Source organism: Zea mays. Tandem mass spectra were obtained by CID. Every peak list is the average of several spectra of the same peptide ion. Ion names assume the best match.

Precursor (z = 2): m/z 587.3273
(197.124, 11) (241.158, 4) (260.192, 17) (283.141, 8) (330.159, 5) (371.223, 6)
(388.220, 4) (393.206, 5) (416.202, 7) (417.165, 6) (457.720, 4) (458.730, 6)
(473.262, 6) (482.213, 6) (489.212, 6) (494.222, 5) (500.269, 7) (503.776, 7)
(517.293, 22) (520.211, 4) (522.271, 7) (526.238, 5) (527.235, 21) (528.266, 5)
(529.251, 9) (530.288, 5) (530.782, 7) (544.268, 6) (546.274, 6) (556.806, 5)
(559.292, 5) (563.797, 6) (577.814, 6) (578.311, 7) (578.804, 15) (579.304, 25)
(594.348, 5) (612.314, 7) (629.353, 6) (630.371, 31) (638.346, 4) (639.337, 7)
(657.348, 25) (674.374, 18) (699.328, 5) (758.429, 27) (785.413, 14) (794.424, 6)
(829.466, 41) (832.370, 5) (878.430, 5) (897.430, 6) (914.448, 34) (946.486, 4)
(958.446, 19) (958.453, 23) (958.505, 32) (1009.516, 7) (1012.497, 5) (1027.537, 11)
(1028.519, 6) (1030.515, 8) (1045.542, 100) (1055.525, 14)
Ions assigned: 260.192 = y2 | 517.293 = y4 | 630.371 = y5 | 758.429 = y6 | 829.466 = y7 | 958.505 = y8 | 1045.542 = y9 | 416.202 = b4 | 544.268 = b5 | 657.348 = b6 | 785.413 = b7 | 393.206 = b7 2+ | 914.448 = b8 | 457.720 = b8 2+ | 1027.537 = b9 | 371.223 = y3-H2O | 500.269 = y4-NH3 | 1028.519 = y9-NH3 | 527.235 = b5-NH3 | 639.337 = b6-H2O | 897.430 = b8-NH3 | 1009.516 = b9-H2O | 388.220 = a4 | 629.353 = a6 | 578.311 = precursor-H2O 2+ | 578.804 = precursor-NH3 2+
Best match: KSEAQIQELK (firm)
Bond coverage: 9 of 9; Order not shown by the fragments: none